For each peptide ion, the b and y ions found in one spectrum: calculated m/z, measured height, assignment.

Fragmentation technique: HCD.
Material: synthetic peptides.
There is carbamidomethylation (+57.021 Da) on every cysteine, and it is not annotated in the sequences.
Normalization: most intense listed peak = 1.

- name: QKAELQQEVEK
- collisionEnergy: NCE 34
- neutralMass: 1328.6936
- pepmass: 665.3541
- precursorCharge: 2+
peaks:
147.113 0.437 [y1]
257.161 0.057 [b2]
276.155 0.402 [y2]
328.198 0.149 [b3]
375.224 0.322 [y3]
413.725 0.011 [b7++]
457.241 0.034 [b4]
478.246 0.023 [b8++]
504.266 0.276 [y4]
601.325 0.230 [y10++]
632.325 0.345 [y5]
698.383 0.046 [b6]
760.384 0.356 [y6]
826.442 0.023 [b7]
873.468 0.517 [y7]
955.484 0.034 [b8]
1002.510 0.391 [y8]
1073.547 1.000 [y9]
1183.595 0.034 [b10]
1201.642 0.034 [y10]
END

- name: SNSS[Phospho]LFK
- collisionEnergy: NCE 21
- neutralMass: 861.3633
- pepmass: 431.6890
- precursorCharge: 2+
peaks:
147.113 0.420 [y1]
202.082 0.790 [b2]
289.114 0.060 [b3]
294.181 0.250 [y2]
388.173 0.160 [y6++]
407.265 0.090 [y3]
574.264 0.170 [y4]
661.296 1.000 [y5]
775.339 0.240 [y6]
END

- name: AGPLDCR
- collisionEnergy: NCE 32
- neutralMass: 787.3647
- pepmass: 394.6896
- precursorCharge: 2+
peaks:
129.066 0.100 [b2]
175.119 0.120 [y1]
226.119 0.070 [b3]
330.660 0.640 [y5++]
335.150 1.000 [y2]
359.171 0.060 [y6++]
450.177 0.570 [y3]
563.261 0.740 [y4]
660.313 0.190 [y5]
717.335 0.090 [y6]
END

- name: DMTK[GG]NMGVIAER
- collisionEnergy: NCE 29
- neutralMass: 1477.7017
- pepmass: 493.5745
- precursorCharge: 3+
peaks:
175.119 0.170 [y1]
244.645 0.120 [y4++]
247.075 0.110 [b2]
304.162 0.080 [y2]
375.199 0.650 [y3]
488.283 1.000 [y4]
566.301 0.060 [y9++]
587.351 0.220 [y5]
590.260 0.020 [b4]
616.824 0.110 [y10++]
644.373 0.490 [y6]
704.303 0.030 [b5]
775.413 0.120 [y7]
889.456 0.180 [y8]
892.365 0.080 [b7]
991.434 0.050 [b8]
END

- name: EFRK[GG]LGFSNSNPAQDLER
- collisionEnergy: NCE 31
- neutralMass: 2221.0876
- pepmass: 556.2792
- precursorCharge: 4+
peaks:
175.119 0.090 [y1]
209.126 0.010 [y3++]
277.118 0.010 [b2]
304.162 0.050 [y2]
330.669 0.010 [y5++]
394.724 0.010 [b5++]
414.714 0.210 [y7++]
417.246 0.170 [y3]
433.219 0.020 [b3]
515.252 0.010 [y9++]
532.273 0.310 [y4]
540.285 0.020 [b8++]
597.307 0.060 [b9++]
640.823 0.170 [b10++]
649.333 0.020 [y16+++]
660.331 1.000 [y5]
689.323 0.260 [y12++]
697.844 0.400 [b11++]
698.356 0.260 [y17+++]
731.368 0.160 [y6]
746.371 0.020 [b12++]
781.889 0.030 [b13++]
788.441 0.050 [b5]
828.421 0.250 [y7]
845.463 0.020 [b6]
992.531 0.040 [b7]
1079.563 0.010 [b8]
1193.606 0.010 [b9]
END

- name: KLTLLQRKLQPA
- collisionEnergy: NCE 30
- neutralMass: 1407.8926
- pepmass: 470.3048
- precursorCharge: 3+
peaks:
187.108 1.000 [y2]
315.166 0.021 [y3]
343.234 0.085 [b3]
420.756 0.021 [y7++]
427.285 0.021 [b7++]
456.318 0.043 [b4]
477.298 0.096 [y8++]
491.332 0.011 [b8++]
533.840 0.234 [y9++]
547.874 0.053 [b9++]
611.903 0.192 [b10++]
712.446 0.011 [y6]
840.505 0.021 [y7]
953.589 0.032 [y8]
END

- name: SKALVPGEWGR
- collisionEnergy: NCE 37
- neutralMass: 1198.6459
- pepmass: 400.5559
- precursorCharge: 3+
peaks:
175.119 0.300 [y1]
216.134 0.190 [b2]
232.140 0.190 [y2]
287.171 0.170 [b3]
327.203 0.090 [b7++]
351.172 0.140 [y6++]
400.255 0.300 [b4]
418.220 0.580 [y3]
499.324 0.100 [b5]
547.262 0.200 [y4]
604.284 1.000 [y5]
701.337 0.370 [y6]
END

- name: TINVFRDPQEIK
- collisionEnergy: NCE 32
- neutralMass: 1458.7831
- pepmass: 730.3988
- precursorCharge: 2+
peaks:
147.113 0.380 [y1]
215.139 0.260 [b2]
260.197 0.360 [y2]
329.182 0.260 [b3]
389.239 0.090 [y3]
428.250 0.070 [b4]
516.777 0.010 [y8++]
517.298 0.030 [y4]
536.283 0.030 [b9++]
566.311 0.020 [y9++]
575.319 0.010 [b5]
600.804 0.110 [b10++]
614.351 0.860 [y5]
623.333 0.180 [y10++]
657.346 0.010 [b11++]
679.875 0.050 [y11++]
729.378 0.050 [y6]
731.420 0.070 [b6]
846.447 1.000 [b7]
885.479 0.050 [y7]
943.500 0.020 [b8]
1032.547 0.150 [y8]
1071.558 0.130 [b9]
1131.616 0.070 [y9]
1200.601 0.550 [b10]
1245.659 0.240 [y10]
1313.685 0.130 [b11]
END

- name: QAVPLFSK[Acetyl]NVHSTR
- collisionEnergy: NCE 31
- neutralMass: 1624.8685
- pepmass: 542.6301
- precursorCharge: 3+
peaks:
175.119 0.030 [y1]
200.103 0.200 [b2]
250.632 0.040 [y4++]
276.167 0.050 [y2]
299.171 0.260 [b3]
300.167 0.020 [y5++]
363.199 0.170 [y3]
442.241 0.070 [y7++]
485.757 0.190 [y8++]
500.258 0.220 [y4]
559.291 0.600 [y9++]
599.326 0.080 [y5]
615.833 0.250 [y10++]
664.359 1.000 [y11++]
713.369 0.200 [y6]
713.894 0.130 [y12++]
883.474 0.090 [y7]
970.506 0.290 [y8]
1117.575 0.290 [y9]
1230.659 0.060 [y10]
END

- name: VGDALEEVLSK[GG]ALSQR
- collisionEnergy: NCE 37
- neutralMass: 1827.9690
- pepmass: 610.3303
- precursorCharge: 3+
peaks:
157.097 0.180 [b2]
175.119 0.120 [y1]
272.124 0.340 [b3]
303.178 0.090 [y2]
343.161 0.110 [b4]
390.210 0.510 [y3]
408.738 0.060 [y6++]
452.254 0.080 [y7++]
456.245 0.050 [b5]
503.294 0.460 [y4]
508.796 0.090 [y8++]
558.330 0.030 [y9++]
574.331 0.760 [y5]
585.288 0.040 [b6]
622.852 0.010 [y10++]
687.373 0.030 [y11++]
714.330 0.160 [b7]
743.915 0.020 [y12++]
813.399 0.040 [b8]
816.469 0.320 [y6]
865.458 0.030 [y15++]
903.501 1.000 [y7]
926.483 0.010 [b9]
1016.585 0.840 [y8]
1115.653 0.350 [y9]
1244.696 0.310 [y10]
1373.738 0.230 [y11]
1486.822 0.010 [y12]
END

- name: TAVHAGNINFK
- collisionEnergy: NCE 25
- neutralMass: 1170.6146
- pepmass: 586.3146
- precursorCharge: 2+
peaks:
147.113 0.090 [y1]
173.092 0.180 [b2]
272.160 0.060 [b3]
294.181 0.100 [y2]
408.224 0.070 [y3]
409.219 0.240 [b4]
439.728 0.040 [b9++]
450.738 1.000 [y8++]
480.257 0.180 [b5]
500.272 0.470 [y9++]
513.262 0.020 [b10++]
521.308 0.020 [y4]
535.791 0.080 [y10++]
537.278 0.020 [b6]
635.351 0.020 [y5]
651.321 0.040 [b7]
692.373 0.350 [y6]
763.410 0.480 [y7]
764.405 0.200 [b8]
878.448 0.130 [b9]
900.469 0.320 [y8]
999.537 0.050 [y9]
1025.516 0.080 [b10]
END